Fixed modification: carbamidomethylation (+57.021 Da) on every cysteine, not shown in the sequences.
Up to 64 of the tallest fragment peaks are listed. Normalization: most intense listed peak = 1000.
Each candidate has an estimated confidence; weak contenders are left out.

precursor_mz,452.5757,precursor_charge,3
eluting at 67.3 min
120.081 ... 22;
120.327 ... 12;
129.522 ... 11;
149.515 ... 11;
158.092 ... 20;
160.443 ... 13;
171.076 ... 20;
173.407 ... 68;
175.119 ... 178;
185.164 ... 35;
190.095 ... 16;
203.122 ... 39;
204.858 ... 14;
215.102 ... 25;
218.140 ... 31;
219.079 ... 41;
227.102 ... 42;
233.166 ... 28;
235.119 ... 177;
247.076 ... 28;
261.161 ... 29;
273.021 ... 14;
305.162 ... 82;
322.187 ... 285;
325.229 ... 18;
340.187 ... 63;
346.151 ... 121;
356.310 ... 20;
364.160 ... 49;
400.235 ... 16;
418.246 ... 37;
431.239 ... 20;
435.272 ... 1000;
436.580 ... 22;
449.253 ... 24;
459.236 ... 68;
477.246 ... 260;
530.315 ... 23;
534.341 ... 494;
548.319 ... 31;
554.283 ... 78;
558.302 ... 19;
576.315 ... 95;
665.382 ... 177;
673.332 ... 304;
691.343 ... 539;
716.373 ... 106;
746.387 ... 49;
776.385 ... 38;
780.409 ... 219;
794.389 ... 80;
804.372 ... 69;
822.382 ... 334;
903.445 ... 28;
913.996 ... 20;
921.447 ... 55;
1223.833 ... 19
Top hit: HPELVDMVIFR [confident]
Chemical formula: C62H98N16O16S
Monoisotopic mass: 1354.7067 Da
Bonds covered: 9 of 10
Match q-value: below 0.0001
Source protein: Isocitrate dehydrogenase [NADP] (icd2, A0A0D8FUQ2)
Taxon: Ferrimicrobium acidiphilum
Neutral mass: 1354.705 Da
Peak annotations: 175.12 [y1+ +R], 322.19 [y2+ +F], 435.27 [y3+ +I], 218.14 [y3++], 534.34 [y4+ +V], 665.38 [y5+ +M], 780.41 [y6+ +D], 235.12 [b2+ +HP], 364.16 [b3+ +E], 477.25 [b4+ +L], 576.32 [b5+ +V], 691.34 [b6+ +D], 822.38 [b7+ +M], 921.45 [b8+ +V], 158.09 [y1-NH3+], 305.16 [y2-NH3+], 418.25 [y3-NH3+], 431.24 [y7-H2O++], 346.15 [b3-H2O+], 459.24 [b4-H2O+], 558.30 [b5-H2O+], 673.33 [b6-H2O+], 804.37 [b7-H2O+], 903.45 [b8-H2O+], 449.25 [a4+], 548.32 [a5+], 794.39 [a7+], 215.10 [int(VD)], 219.08 [int(DM-CO)], 227.10 [int(PE)], 233.17 [int(IF-CO)], 247.08 [int(DM)], 261.16 [int(IF)], 340.19 [int(PEL)], 554.28 [int(PELVD)], 120.08 [imm F]

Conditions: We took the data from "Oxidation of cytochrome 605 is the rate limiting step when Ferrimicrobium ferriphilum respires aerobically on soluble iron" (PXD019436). Biological source: Ferrimicrobium acidiphilum DSM 19497. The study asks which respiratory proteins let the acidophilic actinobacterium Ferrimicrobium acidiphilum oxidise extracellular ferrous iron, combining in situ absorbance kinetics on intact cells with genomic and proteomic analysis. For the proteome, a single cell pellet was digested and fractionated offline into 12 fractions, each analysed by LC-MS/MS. Enzymatic digestion was performed using trypsin. Run on Orbitrap Fusion, fragmented with HCD.